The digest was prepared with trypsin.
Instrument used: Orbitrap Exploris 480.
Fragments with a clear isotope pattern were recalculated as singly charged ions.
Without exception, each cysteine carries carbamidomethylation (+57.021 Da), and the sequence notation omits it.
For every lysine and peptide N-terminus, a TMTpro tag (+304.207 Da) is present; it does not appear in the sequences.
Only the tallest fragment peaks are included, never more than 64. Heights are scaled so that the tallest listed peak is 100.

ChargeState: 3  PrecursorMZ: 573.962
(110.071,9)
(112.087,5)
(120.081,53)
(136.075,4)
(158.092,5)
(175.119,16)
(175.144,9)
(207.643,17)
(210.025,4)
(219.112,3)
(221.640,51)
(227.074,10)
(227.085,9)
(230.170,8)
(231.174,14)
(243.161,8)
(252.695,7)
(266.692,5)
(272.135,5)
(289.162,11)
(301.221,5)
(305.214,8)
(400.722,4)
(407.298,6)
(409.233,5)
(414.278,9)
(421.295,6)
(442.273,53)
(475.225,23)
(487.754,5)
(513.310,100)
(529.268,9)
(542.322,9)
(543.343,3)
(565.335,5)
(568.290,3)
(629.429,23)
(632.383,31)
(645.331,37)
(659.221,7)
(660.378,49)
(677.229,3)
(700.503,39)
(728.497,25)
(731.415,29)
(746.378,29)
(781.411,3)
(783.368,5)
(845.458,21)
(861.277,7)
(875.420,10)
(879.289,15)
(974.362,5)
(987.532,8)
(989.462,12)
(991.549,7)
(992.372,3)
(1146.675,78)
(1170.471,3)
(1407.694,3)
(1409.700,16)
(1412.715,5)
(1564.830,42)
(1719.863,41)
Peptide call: HAFANETAVGENR
Confidence in the match: near certain
Could also be: none
Mods: only the fixed ones
Chemical formula: C67[13C]7H115N21[15N]2O24
Intensity explained: 59%
Neutral mass: 1718.864 Da
Ions assigned:
513.310 b2
120.081 immonium F
442.273 b1
221.640 b1^2
660.378 b3
1719.863 prec
645.331 y6
632.383 a3
746.378 y7
731.415 b4
475.225 y4
845.458 b5
175.119 y1
989.462 y9
289.162 y2
875.420 y8
529.268 b7-H2O^2
110.071 immonium H
414.278 a1
305.214 whole tag
112.087 immonium R-NH3
272.135 y2-NH3
158.092 y1-NH3
487.754 b6^2
568.290 prec-NH3^3
219.112 int(AF)